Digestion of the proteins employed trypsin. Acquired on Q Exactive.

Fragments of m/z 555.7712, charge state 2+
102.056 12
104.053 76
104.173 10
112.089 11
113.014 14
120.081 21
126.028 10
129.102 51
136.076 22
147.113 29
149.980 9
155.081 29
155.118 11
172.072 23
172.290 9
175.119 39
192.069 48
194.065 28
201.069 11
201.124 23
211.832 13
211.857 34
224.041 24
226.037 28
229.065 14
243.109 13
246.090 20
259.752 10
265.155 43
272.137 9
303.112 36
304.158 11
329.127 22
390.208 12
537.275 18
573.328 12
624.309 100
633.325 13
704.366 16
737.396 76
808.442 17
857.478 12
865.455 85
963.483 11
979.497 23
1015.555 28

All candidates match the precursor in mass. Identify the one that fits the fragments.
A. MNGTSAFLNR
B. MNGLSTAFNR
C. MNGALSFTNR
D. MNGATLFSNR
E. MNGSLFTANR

C
Per candidate, the matched b and y ions number 6 for A, 6 for B, 10 for C, 7 for D and 6 for E.

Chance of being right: 99%
Fragment assignments: {"Imm-M": 104.053, "Imm-R-NH3": 112.089, "Imm-F": 120.081, "NG internal": 172.072, "y1": 175.119, "LS internal": 201.124, "b2-NH3": 229.065, "NGA internal": 243.109, "b2": 246.090, "y2-NH3": 272.137, "b3": 303.112, "y3": 390.208, "y4": 537.275, "y5": 624.309, "y6": 737.396, "y7": 808.442, "y8": 865.455, "y9": 979.497}